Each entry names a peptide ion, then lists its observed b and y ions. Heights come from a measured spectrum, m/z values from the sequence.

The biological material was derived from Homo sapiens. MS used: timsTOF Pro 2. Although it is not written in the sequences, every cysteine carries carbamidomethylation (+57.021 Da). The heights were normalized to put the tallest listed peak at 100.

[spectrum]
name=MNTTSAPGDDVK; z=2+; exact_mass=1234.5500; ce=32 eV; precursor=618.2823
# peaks
m=246.09 i=36 = b2
m=347.14 i=36 = b3
m=448.19 i=9 = b4
m=476.24 i=31 = y4
m=533.26 i=33 = y5
m=535.22 i=25 = b5
m=606.26 i=40 = b6
m=630.31 i=89 = y6
m=701.35 i=100 = y7
m=703.31 i=4 = b7
m=788.38 i=78 = y8
m=889.43 i=59 = y9
m=990.47 i=91 = y10
m=1104.52 i=22 = y11

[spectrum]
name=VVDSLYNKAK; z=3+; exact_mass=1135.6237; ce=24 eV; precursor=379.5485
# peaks
m=218.15 i=49 = y2
m=346.24 i=67 = y3
m=368.72 i=83 = y6^2+
m=460.29 i=72 = y4
m=469.75 i=76 = y8^2+
m=514.29 i=51 = b5
m=519.28 i=69 = y9^2+
m=623.35 i=54 = y5
m=677.35 i=49 = b6
m=736.44 i=53 = y6
m=823.47 i=100 = y7
m=938.49 i=85 = y8

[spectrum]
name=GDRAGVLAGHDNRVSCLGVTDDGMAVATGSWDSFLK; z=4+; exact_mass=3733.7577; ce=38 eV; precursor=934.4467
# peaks
m=407.27 i=86 = y3
m=605.81 i=21 = y11^2+
m=609.32 i=53 = y5
m=669.37 i=53 = b7
m=882.44 i=55 = y7
m=934.49 i=40 = b10
m=939.46 i=61 = y8
m=967.98 i=55 = b19^2+
m=1040.50 i=67 = y9
m=1049.51 i=64 = b11
m=1111.54 i=73 = y10
m=1115.51 i=74 = y21^2+
m=1133.54 i=48 = b22^2+
m=1162.05 i=69 = b23^2+
m=1210.61 i=53 = y11
m=1263.08 i=82 = b25^2+
m=1281.65 i=38 = y12
m=1312.62 i=100 = b26^2+

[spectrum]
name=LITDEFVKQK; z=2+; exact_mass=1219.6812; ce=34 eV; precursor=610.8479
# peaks
m=227.18 i=50 = b2
m=275.17 i=81 = y2
m=403.27 i=66 = y3
m=443.25 i=88 = b4
m=502.33 i=100 = y4
m=572.29 i=70 = b5
m=649.40 i=53 = y5
m=719.36 i=49 = b6
m=778.45 i=19 = y6
m=818.43 i=59 = b7
m=893.47 i=69 = y7
m=994.52 i=91 = y8
m=1107.60 i=67 = y9

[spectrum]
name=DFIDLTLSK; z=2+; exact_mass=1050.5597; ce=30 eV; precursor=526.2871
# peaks
m=234.14 i=17 = y2
m=263.10 i=25 = b2
m=347.23 i=24 = y3
m=376.19 i=32 = b3
m=448.28 i=52 = y4
m=491.21 i=18 = b4
m=561.36 i=33 = y5
m=604.30 i=21 = b5
m=676.39 i=95 = y6
m=789.47 i=100 = y7
m=905.46 i=9 = b8
m=936.54 i=10 = y8

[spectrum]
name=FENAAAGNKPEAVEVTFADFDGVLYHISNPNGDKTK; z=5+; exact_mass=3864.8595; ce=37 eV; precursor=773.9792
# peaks
m=248.16 i=13 = y2
m=277.12 i=49 = b2
m=376.26 i=35 = y3
m=380.20 i=57 = y7^2+
m=391.16 i=35 = b3
m=462.20 i=26 = b4
m=533.24 i=29 = b5
m=548.30 i=19 = y5
m=565.27 i=29 = b11^2+
m=600.79 i=39 = b12^2+
m=604.27 i=42 = b6
m=605.81 i=51 = y11^2+
m=650.32 i=37 = b13^2+
m=661.29 i=20 = b7
m=687.34 i=50 = y12^2+
m=714.84 i=73 = b14^2+
m=743.89 i=67 = y13^2+
m=759.40 i=66 = y7
m=764.38 i=38 = b15^2+
m=775.34 i=22 = b8
m=793.42 i=50 = y14^2+
m=814.90 i=34 = b16^2+
m=821.93 i=39 = y15^2+
m=873.44 i=44 = y8
m=879.44 i=42 = y16^2+
m=903.43 i=9 = b9
m=952.98 i=23 = y17^2+
m=960.47 i=34 = y9
m=981.47 i=49 = b19^2+
m=1000.48 i=22 = b10
m=1010.49 i=60 = y18^2+
m=1046.01 i=56 = y19^2+
m=1073.56 i=19 = y10
m=1119.54 i=38 = y20^2+
m=1129.53 i=36 = b11
m=1170.07 i=100 = y21^2+
m=1200.56 i=21 = b12
m=1210.62 i=34 = y11
m=1299.63 i=22 = b13
m=1428.68 i=9 = b14
m=1642.85 i=32 = y15

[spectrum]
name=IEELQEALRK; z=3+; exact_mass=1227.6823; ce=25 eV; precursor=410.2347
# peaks
m=243.13 i=55 = b2
m=303.21 i=35 = y2
m=372.18 i=57 = b3
m=416.30 i=28 = y3
m=429.26 i=100 = y7^2+
m=485.26 i=39 = b4
m=487.34 i=48 = y4
m=493.79 i=90 = y8^2+
m=558.31 i=76 = y9^2+
m=616.38 i=59 = y5
m=744.44 i=62 = y6
m=857.52 i=40 = y7

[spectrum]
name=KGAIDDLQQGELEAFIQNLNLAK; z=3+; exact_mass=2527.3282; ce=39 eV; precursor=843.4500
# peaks
m=331.23 i=20 = y3
m=370.24 i=39 = b4
m=421.22 i=42 = b8^2+
m=445.28 i=45 = y4
m=457.28 i=84 = y8^2+
m=485.25 i=52 = b9^2+
m=485.27 i=51 = b5
m=513.76 i=48 = b10^2+
m=530.81 i=64 = y9^2+
m=558.36 i=45 = y5
m=566.33 i=42 = y10^2+
m=578.29 i=51 = b11^2+
m=600.30 i=34 = b6
m=630.85 i=47 = y11^2+
m=634.83 i=47 = b12^2+
m=672.40 i=55 = y6
m=699.35 i=46 = b13^2+
m=713.38 i=57 = b7
m=734.87 i=38 = b14^2+
m=800.46 i=100 = y7
m=808.40 i=51 = b15^2+
m=841.44 i=40 = b8
m=864.94 i=37 = b16^2+
m=913.55 i=73 = y8
m=969.50 i=46 = b9
m=985.99 i=42 = b18^2+
m=1026.52 i=46 = b10
m=1042.54 i=36 = b19^2+
m=1060.61 i=45 = y9
m=1131.65 i=24 = y10
m=1155.56 i=44 = b11
m=1172.11 i=43 = y21^2+
m=1260.69 i=13 = y11
m=1268.65 i=13 = b12
m=1373.78 i=27 = y12
m=1397.69 i=15 = b13
m=1559.84 i=10 = y14
m=1615.80 i=8 = b15

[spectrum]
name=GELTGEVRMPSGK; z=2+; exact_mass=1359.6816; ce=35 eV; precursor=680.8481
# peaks
m=300.16 i=78 = b3
m=388.22 i=74 = y4
m=401.20 i=32 = b4
m=675.36 i=25 = y6
m=774.43 i=34 = y7
m=842.44 i=8 = b8
m=903.47 i=47 = y8
m=960.49 i=100 = y9
m=973.48 i=79 = b9
m=1061.54 i=36 = y10
m=1157.56 i=69 = b11
m=1174.62 i=66 = y11

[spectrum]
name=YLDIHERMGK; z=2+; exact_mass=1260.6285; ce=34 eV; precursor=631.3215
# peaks
m=277.15 i=57 = b2
m=335.17 i=44 = y3
m=392.18 i=100 = b3
m=491.28 i=63 = y4
m=620.32 i=64 = y5
m=642.32 i=42 = b5
m=757.38 i=73 = y6
m=771.37 i=26 = b6
m=870.46 i=68 = y7
m=927.47 i=24 = b7
m=985.49 i=97 = y8
m=1058.51 i=10 = b8
m=1098.57 i=36 = y9
m=1115.53 i=21 = b9

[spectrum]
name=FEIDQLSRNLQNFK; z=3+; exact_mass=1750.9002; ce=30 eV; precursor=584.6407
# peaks
m=277.12 i=60 = b2
m=294.18 i=26 = y2
m=390.20 i=19 = b3
m=408.22 i=26 = y3
m=460.26 i=21 = y7^2+
m=503.78 i=11 = y8^2+
m=505.23 i=17 = b4
m=536.28 i=15 = y4
m=560.32 i=49 = y9^2+
m=624.35 i=86 = y10^2+
m=633.29 i=27 = b5
m=649.37 i=35 = y5
m=672.85 i=26 = b11^2+
m=681.86 i=27 = y11^2+
m=729.87 i=40 = b12^2+
m=738.40 i=100 = y12^2+
m=746.37 i=31 = b6
m=763.41 i=16 = y6
m=802.92 i=35 = y13^2+
m=989.51 i=20 = b8
m=1006.54 i=26 = y8
m=1103.55 i=9 = b9
m=1216.63 i=27 = b10
m=1247.69 i=14 = y10
m=1362.71 i=14 = y11

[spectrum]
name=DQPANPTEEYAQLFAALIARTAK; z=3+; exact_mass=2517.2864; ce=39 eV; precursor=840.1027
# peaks
m=244.09 i=50 = b2
m=341.15 i=38 = b3
m=526.23 i=100 = b5
m=546.34 i=49 = y5
m=659.42 i=24 = y6
m=768.95 i=49 = y14^2+
m=772.50 i=45 = y7
m=833.47 i=62 = y15^2+
m=843.54 i=48 = y8
m=914.58 i=36 = y9
m=948.51 i=87 = y17^2+
m=997.04 i=97 = y18^2+
m=1054.06 i=69 = y19^2+
m=1061.65 i=43 = y10
m=1089.58 i=34 = y20^2+
m=1138.11 i=58 = y21^2+
m=1373.83 i=15 = y13